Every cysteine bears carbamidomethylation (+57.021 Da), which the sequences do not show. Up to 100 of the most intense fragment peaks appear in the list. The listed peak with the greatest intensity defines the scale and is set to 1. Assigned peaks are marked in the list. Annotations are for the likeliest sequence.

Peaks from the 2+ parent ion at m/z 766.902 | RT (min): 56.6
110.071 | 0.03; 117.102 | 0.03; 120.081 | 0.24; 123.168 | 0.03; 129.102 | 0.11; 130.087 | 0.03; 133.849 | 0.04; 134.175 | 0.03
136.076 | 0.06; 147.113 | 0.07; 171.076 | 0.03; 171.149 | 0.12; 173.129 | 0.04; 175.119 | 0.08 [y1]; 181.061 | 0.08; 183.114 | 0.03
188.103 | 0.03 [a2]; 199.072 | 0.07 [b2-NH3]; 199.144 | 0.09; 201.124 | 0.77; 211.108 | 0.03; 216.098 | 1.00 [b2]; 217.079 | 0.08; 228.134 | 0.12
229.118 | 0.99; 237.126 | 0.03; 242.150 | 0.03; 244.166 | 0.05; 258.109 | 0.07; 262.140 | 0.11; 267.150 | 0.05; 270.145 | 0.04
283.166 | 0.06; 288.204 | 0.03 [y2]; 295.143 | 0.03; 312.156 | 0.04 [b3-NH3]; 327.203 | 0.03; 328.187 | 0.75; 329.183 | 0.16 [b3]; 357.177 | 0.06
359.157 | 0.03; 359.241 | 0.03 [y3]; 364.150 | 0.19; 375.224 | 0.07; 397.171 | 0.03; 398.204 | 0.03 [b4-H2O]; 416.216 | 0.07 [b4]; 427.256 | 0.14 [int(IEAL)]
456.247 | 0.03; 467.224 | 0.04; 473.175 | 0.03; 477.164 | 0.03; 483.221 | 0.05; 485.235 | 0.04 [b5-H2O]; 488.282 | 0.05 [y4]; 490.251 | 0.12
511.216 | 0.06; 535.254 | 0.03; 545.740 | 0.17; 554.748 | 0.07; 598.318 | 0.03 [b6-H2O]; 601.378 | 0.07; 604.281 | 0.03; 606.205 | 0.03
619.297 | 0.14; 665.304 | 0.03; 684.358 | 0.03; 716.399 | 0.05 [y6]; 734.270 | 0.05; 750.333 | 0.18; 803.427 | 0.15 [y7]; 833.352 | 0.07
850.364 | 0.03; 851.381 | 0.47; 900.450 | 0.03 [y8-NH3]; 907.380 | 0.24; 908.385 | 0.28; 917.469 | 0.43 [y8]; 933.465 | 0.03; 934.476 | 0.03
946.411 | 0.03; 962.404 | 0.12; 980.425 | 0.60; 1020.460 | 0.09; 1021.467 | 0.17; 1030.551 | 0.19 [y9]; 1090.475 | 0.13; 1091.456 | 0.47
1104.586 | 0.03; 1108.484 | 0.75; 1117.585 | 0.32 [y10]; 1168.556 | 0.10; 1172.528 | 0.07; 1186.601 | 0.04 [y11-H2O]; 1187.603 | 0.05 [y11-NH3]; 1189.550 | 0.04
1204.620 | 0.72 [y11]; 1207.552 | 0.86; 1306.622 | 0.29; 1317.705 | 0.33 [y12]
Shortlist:
#1 SQISSINSDIEALR (0.99)
Molecular formula: C63H109N19O25; Calculated mass: 1531.7842 Da; Taxon: Mus musculus; Measured neutral mass: 1531.789 Da
Likely also present: TDFFIGGEEGMAEK [z=2] - y1 147.113, b3 364.150, b4 511.216, y5 535.254, y8 850.364, y9 907.380

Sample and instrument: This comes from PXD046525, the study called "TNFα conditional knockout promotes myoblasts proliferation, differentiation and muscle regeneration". The sample derives from Mus musculus. Recorded for this sample: material: primary myoblasts; genotype: floxed control (Tnf flox); time: 2 days differentiation; extract: cytoplasmic protein fraction. The proteins were cleaved with trypsin. The peptide ions were fragmented by HCD; the mass spectrometer was Orbitrap Exploris 480.